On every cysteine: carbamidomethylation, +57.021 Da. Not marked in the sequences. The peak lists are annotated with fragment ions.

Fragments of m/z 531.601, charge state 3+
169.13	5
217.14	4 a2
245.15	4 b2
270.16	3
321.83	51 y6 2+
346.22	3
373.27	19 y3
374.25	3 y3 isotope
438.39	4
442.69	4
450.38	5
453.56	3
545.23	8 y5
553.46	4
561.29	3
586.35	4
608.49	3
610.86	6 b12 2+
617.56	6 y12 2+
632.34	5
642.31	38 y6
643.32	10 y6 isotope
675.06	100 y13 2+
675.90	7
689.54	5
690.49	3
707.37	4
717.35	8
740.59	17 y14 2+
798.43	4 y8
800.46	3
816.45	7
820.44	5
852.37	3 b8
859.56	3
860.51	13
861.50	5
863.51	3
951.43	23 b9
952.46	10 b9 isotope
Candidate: LMDQAHVGVPGDPTR - 0.99
Elemental formula: C67H109N21O22S; Explained intensity: 73%; Bond coverage: 8 of 14; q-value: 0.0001; Protein: Putative Flp pilus-assembly TadG-like N-terminal domain-containing protein (Bd0148, Q6MRD9); Residues: 443-457; Protein's organism: Bdellovibrio bacteriovorus

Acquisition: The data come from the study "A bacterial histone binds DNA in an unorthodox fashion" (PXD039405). Sample conditions: organism: Bdellovibrio bacteriovorus; material: cells; extract: sucrose gradient top fraction (soluble cytosolic proteins); method: LTQ Orbitrap Velos, CID, 120 min stepped gradient. Digestion was done with trypsin. The experiment used CID for fragmentation. The fragment scans are low resolution (about ±0.5 m/z).